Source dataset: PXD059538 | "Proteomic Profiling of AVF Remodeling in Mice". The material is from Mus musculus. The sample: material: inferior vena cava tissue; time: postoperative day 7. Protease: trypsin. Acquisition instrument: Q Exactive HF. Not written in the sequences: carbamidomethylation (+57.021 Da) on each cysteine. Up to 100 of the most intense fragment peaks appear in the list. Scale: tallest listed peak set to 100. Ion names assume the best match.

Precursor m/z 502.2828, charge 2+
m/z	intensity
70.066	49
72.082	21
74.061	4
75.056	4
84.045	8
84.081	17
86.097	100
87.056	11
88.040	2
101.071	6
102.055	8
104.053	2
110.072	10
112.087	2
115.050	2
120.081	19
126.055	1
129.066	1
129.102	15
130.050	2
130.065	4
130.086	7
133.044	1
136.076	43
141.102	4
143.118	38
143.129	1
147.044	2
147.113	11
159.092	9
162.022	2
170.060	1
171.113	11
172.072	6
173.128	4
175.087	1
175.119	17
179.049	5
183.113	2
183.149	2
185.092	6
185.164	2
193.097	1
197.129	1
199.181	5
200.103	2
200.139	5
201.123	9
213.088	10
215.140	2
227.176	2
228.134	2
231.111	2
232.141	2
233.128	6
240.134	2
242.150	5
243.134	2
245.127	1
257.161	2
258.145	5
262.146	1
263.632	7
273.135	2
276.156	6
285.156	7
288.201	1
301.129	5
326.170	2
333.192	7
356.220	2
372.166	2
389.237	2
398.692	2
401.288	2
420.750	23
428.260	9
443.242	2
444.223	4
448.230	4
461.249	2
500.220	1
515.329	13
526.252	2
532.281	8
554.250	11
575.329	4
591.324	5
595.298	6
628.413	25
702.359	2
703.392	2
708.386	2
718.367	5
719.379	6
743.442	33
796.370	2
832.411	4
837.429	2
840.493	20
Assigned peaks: 86.097 -> L/I immonium; 70.066 -> P immonium; 136.076 -> Y immonium; 743.442 -> y6; 628.413 -> y5; 420.750 -> y7(2+); 840.493 -> y7; 175.119 -> y1; 515.329 -> y4; 87.056 -> N immonium; 213.088 -> int(PD); 233.128 -> a2; 185.092 -> int(PD-28); 200.139 -> int(LN-28); 199.181 -> int(LI-28); 228.134 -> int(LN); 227.176 -> int(LI); 401.288 -> y3; 88.040 -> D immonium; 112.087 -> R-17 immonium; 326.170 -> int(PDL); 288.201 -> y2
Call: YPDLNLIR, probability 70%; or YPDLNLLR, probability 30%
Observed mass: 1002.551 Da